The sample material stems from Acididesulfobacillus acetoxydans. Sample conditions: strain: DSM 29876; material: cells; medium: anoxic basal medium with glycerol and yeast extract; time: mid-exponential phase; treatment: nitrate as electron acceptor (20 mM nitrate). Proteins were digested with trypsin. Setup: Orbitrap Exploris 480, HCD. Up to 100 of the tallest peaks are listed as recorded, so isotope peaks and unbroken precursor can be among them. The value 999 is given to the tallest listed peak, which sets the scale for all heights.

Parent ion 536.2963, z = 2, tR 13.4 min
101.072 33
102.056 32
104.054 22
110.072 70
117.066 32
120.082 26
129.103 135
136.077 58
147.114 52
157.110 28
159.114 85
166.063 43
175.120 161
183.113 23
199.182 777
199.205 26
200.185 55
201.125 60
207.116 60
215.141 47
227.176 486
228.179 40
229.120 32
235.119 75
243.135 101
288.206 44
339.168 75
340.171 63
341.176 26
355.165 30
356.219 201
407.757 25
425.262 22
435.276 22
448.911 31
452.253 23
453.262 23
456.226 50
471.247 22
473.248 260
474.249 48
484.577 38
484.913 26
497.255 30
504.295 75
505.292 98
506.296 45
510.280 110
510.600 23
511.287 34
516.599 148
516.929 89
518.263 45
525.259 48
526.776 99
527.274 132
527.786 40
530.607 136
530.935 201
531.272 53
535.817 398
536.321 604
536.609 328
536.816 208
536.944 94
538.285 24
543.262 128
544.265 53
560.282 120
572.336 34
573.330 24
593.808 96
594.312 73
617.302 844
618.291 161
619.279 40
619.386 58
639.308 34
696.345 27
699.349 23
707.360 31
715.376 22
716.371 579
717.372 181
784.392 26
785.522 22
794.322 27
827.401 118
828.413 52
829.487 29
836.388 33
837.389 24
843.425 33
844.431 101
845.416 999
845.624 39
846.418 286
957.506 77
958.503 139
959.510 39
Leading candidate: LLEVGSPNSR [99%]
Modifications: none
Precursor error: +5.6 ppm
Source protein: Glycosyl transferase, family 1 (DEACI_0194, A0A8S0W1M8)
Taxon: Acididesulfobacillus acetoxydans
Neutral mass: 1070.578 Da
Assigned peaks:
| m/z | ion |
|---|---|
| 845.416 | y8 |
| 617.302 | y6 |
| 199.182 | a2 |
| 716.371 | y7 |
| 227.176 | b2 |
| 846.418 | y8 13C |
| 473.248 | y4 |
| 356.219 | b3 |
| 717.372 | y7 13C |
| 175.120 | y1 |
| 958.503 | y9 |
| 560.282 | y5 |
| 827.401 | y8-H2O |
| 243.135 | internal-LE |
| 201.125 | internal-EV-CO |
| 200.185 | a2 13C |
| 456.226 | y4-NH3 |
| 474.249 | y4 13C |
| 215.141 | internal-LE-CO |
| 527.786 | p-NH3²⁺ |
| 228.179 | b2 13C |
| 959.510 | y9 13C |
| 102.056 | immonium E |
| 229.120 | internal-EV |
| 157.110 | y1-H2O |
| 699.349 | y7-NH3 |